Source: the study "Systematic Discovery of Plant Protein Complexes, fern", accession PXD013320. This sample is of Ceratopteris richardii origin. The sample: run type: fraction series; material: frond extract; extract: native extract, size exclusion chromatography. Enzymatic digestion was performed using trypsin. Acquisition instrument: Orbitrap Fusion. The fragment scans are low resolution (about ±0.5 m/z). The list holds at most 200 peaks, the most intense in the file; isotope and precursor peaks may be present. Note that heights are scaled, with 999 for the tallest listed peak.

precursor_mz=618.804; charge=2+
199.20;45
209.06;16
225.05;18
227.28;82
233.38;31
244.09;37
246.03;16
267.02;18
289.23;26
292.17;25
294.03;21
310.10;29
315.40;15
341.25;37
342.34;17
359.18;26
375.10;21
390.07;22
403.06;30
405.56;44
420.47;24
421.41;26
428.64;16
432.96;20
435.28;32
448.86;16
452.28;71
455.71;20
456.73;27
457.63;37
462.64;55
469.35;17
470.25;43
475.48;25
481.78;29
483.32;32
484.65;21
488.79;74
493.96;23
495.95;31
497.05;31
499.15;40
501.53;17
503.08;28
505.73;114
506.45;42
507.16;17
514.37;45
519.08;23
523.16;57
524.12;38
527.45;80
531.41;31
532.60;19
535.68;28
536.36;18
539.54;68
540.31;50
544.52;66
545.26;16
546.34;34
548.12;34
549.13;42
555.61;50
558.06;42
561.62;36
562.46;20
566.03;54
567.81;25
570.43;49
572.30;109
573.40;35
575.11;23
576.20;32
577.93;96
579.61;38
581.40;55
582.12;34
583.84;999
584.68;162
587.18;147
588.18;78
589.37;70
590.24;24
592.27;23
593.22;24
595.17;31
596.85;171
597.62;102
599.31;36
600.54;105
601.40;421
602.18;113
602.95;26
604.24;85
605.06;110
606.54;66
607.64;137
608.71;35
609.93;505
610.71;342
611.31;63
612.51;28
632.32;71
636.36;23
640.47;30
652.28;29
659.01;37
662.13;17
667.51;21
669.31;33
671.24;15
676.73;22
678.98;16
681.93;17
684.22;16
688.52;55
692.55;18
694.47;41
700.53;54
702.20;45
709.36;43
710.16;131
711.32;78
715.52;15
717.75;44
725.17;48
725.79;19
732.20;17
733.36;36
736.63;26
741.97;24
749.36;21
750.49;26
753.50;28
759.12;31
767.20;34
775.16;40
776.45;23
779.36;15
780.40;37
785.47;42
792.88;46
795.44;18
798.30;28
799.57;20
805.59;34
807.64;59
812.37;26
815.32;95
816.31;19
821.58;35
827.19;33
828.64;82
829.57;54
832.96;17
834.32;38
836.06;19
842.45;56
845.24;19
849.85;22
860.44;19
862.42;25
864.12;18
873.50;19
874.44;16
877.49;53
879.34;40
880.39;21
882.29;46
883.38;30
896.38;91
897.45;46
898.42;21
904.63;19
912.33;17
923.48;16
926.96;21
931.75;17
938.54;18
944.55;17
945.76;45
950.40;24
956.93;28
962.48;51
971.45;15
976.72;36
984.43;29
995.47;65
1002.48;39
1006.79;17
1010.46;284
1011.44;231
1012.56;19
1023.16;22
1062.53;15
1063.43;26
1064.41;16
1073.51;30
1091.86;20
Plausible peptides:
* LINWEEGGYR [almost certain]
Chemical formula: C56H81N15O17
Calculated mass: 1235.5935 Da
Intensity explained: 18%
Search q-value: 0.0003
Stretches of unproven order: G8-R10
Assignments: 609.93 [precursor-H2O++]; 1010.46 [y(8)]; 1011.44 [y(8) 13C]; 710.16 [y(6)]; 505.73 [y(8)++]; 896.38 [y(7)]; 227.28 [b(2)]; 527.45 [b(4)]; 711.32 [y(6) 13C]; 452.28 [y(4)]; 842.45 [b(7)]; 897.45 [y(7) 13C]; 199.20 [a(2)]; 785.47 [b(6)]; 341.25 [b(3)]